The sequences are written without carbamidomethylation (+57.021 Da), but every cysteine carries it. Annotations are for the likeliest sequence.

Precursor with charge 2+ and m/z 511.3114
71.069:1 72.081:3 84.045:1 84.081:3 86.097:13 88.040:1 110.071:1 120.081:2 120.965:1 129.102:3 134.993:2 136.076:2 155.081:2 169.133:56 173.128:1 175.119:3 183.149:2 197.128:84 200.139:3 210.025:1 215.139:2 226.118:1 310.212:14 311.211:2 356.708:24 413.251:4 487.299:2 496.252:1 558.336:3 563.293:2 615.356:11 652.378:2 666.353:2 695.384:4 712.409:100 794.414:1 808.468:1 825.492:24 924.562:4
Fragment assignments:
* 175.12 = y1
* 487.30 = y4
* 558.34 = y5
* 615.36 = y6
* 712.41 = y7
* 356.71 = y7^2
* 825.49 = y8
* 413.25 = y8^2
* 924.56 = y9
* 197.13 = b2
* 310.21 = b3
* 695.38 = y7-NH3
* 808.47 = y8-NH3
* 169.13 = a2
* 155.08 = int. PG
* 226.12 = int. PGA
* 72.08 = imm. V
* 84.05 = imm. Q-NH3
* 86.10 = imm. L/I
First choice: PVLPGALQAR
Match confidence: 99%
Other candidates: nothing close
PTMs: none; Molecular formula: C46H80N14O12; Monoisotopic mass: 1020.6080 Da; Mass error: +0.2 ppm; Explained intensity: 90%; Protein: Pulmonary surfactant-associated protein B (SFTPB, P07988); Residues: 179-188; Taxon: Homo sapiens; Neutral mass: 1020.608 Da; Order not shown by the fragments: L7-A9

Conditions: Material from Homo sapiens was analysed. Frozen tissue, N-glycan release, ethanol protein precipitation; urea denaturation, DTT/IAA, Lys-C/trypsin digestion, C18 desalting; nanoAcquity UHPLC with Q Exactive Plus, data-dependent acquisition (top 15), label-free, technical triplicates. The sample: material: lung tissue; clinical group: adjacent non-malignant lung tissue; method: nanoLC-MS/MS, Q Exactive Plus, data-dependent, label-free. The method of fragmentation was HCD.